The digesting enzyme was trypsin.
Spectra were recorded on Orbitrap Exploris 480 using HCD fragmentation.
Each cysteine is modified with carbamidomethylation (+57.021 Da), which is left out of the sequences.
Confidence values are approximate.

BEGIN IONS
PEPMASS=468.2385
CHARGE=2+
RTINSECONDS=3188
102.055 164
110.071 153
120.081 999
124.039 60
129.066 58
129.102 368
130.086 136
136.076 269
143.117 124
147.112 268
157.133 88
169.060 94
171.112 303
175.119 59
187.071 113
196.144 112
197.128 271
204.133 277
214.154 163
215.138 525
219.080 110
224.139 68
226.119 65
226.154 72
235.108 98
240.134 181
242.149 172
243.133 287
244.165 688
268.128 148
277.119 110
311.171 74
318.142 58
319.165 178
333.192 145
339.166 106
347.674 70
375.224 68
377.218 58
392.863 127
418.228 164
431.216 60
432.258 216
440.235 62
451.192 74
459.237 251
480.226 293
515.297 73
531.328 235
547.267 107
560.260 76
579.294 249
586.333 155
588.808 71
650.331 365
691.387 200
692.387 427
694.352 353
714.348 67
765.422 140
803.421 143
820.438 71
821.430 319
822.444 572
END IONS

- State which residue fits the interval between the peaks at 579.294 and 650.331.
  The interval measures 71.037 and matches alanine (A), residue mass 71.037.

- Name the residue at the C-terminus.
  The residue is lysine (K).

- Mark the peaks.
  * 147.112 = y1 +K
* 333.192 = y2 +W
* 480.226 = y3 +M[Oxidation]
* 579.294 = y4 +V
* 650.331 = y5 +A
* 187.071 = b2 +EG
* 129.102 = y1-H2O
* 130.086 = y1-NH3
* 515.297 = y4-CH4SO
* 586.333 = y5-CH4SO
* 169.060 = b2-H2O
* 268.128 = b3-H2O
* 339.166 = b4-H2O
* 102.055 = a1

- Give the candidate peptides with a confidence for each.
  EGVAVM[Oxidation]WK
Confidence: 99%

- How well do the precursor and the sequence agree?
  +4.5 ppm, based on a calculated m/z of 468.2364.

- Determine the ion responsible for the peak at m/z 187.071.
  That's b2 at m/z 187.071, in other words the first 2 residues (EG), charge 1+.

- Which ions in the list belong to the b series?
  b2.